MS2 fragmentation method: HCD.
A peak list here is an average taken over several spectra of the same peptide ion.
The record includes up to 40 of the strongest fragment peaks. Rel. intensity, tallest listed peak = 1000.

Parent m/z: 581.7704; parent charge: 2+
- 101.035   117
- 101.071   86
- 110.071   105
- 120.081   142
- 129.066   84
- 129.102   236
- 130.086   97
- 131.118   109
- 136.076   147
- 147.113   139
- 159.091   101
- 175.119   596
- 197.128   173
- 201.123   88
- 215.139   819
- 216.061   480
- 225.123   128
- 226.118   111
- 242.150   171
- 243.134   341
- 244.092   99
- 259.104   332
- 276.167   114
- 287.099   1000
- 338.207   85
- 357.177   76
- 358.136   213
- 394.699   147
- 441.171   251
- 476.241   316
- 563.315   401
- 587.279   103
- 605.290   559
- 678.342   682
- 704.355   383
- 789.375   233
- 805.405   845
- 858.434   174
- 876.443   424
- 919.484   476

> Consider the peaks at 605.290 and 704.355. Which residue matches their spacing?
The peaks are 99.065 apart, matching valine (V) with residue mass 99.068.

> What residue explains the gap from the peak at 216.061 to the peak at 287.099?
That is a gap of 71.038, so it matches alanine (A) (residue mass 71.037).

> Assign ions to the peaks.
y1+ +R 175.119 | y5+ 605.290 | y6+ +V 704.355 | y7+ +T 805.405 | y8+ +A 876.443 | b1+ +[+43.0058]-G 101.035 | b2+ +D 216.061 | b3+ +A 287.099 | b4+ +A 358.136 | y5-H2O+ 587.279 | y8-H2O+ 858.434 | b5-H2O+ 441.171 | a3+ 259.104 | internal TV 201.123

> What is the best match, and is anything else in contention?
[+43.0058]-GDAATVESVDR
Assignment confidence: 99%
Not ruled out: n/a

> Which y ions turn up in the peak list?
y1, y5, y6, y7 and y8.